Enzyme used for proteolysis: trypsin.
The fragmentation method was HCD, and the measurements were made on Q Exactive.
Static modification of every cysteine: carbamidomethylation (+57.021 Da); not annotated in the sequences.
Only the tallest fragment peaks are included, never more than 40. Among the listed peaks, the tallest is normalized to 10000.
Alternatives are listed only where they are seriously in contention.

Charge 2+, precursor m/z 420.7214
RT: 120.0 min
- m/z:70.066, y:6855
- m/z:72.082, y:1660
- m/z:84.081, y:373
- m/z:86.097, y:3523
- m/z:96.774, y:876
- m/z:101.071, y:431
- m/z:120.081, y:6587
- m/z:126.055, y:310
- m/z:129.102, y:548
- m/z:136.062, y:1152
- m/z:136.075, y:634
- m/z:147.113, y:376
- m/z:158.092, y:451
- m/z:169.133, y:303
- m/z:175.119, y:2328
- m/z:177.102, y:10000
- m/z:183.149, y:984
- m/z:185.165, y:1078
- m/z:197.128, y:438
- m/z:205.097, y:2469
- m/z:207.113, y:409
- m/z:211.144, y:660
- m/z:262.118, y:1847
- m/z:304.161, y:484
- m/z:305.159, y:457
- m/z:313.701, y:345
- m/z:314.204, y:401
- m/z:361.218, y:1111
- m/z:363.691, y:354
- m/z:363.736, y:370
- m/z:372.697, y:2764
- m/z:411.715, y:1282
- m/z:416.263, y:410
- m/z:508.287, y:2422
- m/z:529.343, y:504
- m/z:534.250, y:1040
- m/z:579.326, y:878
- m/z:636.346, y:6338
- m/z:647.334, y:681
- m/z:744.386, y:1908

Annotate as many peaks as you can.
175.119 → y1 +R
361.218 → y3 +SV
508.287 → y4 +F
579.326 → y5 +A
636.346 → y6 +G
205.097 → b2 +GF
262.118 → b3 +G
158.092 → y1-NH3
177.102 → a2
411.715 → parent-H2O++
72.082 → imm V
120.081 → imm F

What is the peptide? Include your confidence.
GFGAFSVR
How sure: confident

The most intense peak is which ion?
The peak at m/z 177.102 is a2: the first 2 residues (GF), charge 1+, minus CO.

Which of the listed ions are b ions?
b2 and b3.

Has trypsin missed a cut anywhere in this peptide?
No site was missed.

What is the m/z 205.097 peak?
The ion b2 gives the peak at m/z 205.097; it corresponds to the first 2 residues (GF), charge 1+.